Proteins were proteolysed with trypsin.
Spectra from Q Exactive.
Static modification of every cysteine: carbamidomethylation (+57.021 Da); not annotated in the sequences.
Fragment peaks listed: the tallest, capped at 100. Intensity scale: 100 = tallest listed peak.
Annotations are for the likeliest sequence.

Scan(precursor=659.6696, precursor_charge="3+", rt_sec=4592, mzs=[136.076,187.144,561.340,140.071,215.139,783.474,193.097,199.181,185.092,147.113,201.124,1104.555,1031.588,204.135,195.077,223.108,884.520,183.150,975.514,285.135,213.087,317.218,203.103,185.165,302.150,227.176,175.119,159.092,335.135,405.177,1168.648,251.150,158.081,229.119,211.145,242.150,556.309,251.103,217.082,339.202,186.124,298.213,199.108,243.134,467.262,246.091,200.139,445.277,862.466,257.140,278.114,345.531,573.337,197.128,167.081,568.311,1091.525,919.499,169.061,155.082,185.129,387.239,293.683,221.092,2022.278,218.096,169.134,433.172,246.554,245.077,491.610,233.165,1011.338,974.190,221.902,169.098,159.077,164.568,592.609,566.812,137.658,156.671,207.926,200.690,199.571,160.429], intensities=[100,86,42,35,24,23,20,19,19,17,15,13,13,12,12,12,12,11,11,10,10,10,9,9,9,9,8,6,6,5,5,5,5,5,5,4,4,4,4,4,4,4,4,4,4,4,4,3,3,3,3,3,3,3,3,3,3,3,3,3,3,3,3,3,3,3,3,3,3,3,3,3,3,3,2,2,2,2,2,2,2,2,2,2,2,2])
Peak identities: 147.113 [y1 +K] | 204.135 [y2 +G] | 317.218 [y3 +L] | 445.277 [y4 +Q] | 573.337 [y5 +Q] | 783.474 [y7 +PI] | 884.520 [y8 +T] | 1031.588 [y9 +F] | 1168.648 [y10 +H] | 186.124 [y2-H2O] | 556.309 [y5-NH3] | 213.087 [b2-H2O] | 433.172 [b4-H2O] | 203.103 [a2] | 335.135 [int GYN] | 339.202 [int PIQ] | 467.262 [int PIQQ] | 136.076 [Imm-Y]
Sequence: ETGYNMIHFTPIQQLGK (secure)
Formula: C89H137N23O26S
Monoisotopic mass: 1975.9826 Da
Precursor error: +2.2 ppm
Intensity explained: 31%
Bond coverage: 9 of 16
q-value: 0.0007
Stretches of unproven order: E1-I7, P11-I12